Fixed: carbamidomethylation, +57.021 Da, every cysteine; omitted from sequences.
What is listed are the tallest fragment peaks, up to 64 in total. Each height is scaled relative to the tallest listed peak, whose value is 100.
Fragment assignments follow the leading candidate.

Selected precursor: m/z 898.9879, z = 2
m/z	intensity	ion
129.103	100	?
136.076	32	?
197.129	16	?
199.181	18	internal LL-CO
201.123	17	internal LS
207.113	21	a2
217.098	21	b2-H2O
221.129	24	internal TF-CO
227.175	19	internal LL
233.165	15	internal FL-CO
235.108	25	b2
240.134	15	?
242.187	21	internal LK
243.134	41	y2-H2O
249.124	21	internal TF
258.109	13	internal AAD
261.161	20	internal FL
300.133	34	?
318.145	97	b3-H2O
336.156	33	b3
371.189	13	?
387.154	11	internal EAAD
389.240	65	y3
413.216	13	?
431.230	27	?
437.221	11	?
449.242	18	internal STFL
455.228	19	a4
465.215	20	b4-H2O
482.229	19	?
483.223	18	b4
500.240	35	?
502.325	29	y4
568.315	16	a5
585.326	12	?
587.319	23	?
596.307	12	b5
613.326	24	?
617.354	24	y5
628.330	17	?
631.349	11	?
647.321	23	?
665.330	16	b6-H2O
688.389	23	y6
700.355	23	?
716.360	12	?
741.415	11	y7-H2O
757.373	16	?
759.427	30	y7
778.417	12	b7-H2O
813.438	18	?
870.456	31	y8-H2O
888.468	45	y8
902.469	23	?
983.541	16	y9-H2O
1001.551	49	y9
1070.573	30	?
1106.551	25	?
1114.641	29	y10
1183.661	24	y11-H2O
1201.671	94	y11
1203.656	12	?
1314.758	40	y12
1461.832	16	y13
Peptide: FSTFLSLLEAADLKEL, probability 0.99
Theoretical neutral mass: 1795.9608 Da
Bonds covered: 12 of 15
From protein: Periostin (POSTN, Q15063)
Residues: 509-524
Taxon: Homo sapiens
Neutral mass: 1795.961 Da

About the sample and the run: Biological source: Homo sapiens. Conditions of this sample: material: lung tissue; clinical group: adjacent non-malignant lung tissue; method: nanoLC-MS/MS, Q Exactive Plus, data-dependent, label-free. The method of fragmentation was HCD.